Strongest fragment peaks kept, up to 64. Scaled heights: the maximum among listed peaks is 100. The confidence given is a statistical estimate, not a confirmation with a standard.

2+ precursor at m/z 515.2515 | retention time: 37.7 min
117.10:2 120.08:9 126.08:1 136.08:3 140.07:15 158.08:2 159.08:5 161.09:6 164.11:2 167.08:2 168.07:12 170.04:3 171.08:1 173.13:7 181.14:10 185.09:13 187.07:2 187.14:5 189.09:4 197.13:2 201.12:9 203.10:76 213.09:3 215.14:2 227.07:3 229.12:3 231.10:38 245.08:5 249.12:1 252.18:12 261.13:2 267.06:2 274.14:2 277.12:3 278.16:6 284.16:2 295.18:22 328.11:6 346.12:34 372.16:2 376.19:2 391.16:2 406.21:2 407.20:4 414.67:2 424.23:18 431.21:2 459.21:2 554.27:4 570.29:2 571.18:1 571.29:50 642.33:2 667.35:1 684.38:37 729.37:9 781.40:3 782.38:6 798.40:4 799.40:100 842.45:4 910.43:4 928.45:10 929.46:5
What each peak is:
ion	m/z
y1+	181.14
y2+	295.18
y3+	424.23
y4+	571.29
y5+	684.38
y6+	799.40
y7+	928.45
b2+	231.10
b3+	346.12
b4+	459.21
y1-NH3+	164.11
y2-NH3+	278.16
y3-H2O+	406.21
y3-NH3+	407.20
y4-NH3+	554.27
y5-NH3+	667.35
y6-H2O+	781.40
y6-NH3+	782.38
y7-H2O+	910.43
b2-H2O+	213.09
b3-H2O+	328.11
a2+	203.10
a4+	431.21
int DL-CO	201.12
int ED-H2O	227.07
int DL	229.12
int ED	245.08
int FE-CO	249.12
int FE	277.12
int DLF	376.19
int FEN	391.16
immonium F	120.08
Proposed peptide: TEDLFENR(+6.02), confident
Precursor mass error: +1.4 ppm
Bonds covered: 7 of 7
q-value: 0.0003
Protein: La-related protein 4B (LARP4B, Q92615)
Location: 546-553
Organism: Homo sapiens

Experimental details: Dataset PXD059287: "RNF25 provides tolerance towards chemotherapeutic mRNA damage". Sampled organism(s): Homo sapiens. SILAC HAP1 lysates (RIPA, 500 mM NaCl, sonication) pooled 1:1:1, acetone precipitated, trypsin digested; diGly antibody or TiO2 enrichment, SCX fractionation, StageTips; nanoLC C18 55 cm, DDA top15 HCD on Orbitrap. Recorded for this sample: strain: HAP1; material: cells; dose: 5 µM; time: 4 hours; extract: diGly (ubiquitin remnant) peptide enrichment. Proteins were cut into peptides with trypsin. The instrument in this experiment was Q Exactive Plus; ions were fragmented by HCD.